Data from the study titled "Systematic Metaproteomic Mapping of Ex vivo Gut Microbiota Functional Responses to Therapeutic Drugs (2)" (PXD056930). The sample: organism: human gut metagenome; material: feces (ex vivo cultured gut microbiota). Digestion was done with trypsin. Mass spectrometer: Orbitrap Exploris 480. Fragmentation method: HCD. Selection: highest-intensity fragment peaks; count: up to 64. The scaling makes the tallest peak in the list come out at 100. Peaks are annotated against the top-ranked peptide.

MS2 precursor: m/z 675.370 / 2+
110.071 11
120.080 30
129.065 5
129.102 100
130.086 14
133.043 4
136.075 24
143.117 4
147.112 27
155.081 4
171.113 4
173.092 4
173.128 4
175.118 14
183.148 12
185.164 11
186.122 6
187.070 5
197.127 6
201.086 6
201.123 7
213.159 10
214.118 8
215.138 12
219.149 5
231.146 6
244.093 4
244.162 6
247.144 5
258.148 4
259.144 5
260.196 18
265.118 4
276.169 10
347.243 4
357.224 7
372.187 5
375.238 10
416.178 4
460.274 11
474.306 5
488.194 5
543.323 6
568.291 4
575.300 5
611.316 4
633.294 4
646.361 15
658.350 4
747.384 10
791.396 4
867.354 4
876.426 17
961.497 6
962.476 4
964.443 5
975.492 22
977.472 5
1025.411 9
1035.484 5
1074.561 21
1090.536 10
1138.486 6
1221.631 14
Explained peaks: 147.112 y1, 260.196 y2, 460.274 y4, 575.300 y5, 747.384 y7, 876.426 y8, 975.492 y9, 1074.561 y10, 1221.631 y11, 611.316 y11 2+, 276.169 b2, 375.238 b3, 474.306 b4, 961.497 b9, 1090.536 b10, 129.102 y1-H2O, 130.086 y1-NH3, 259.144 b2-NH3, 357.224 b3-H2O, 347.243 a3, 120.080 immonium F
Candidate: KFVVETADAEIK
Est. probability: 0.99
Lower-ranked matches: -
Modifications: none
Calculated monoisotopic mass: 1348.7238 Da
Backbone bonds with an ion: 10 of 11
Precursor neutral mass: 1348.725 Da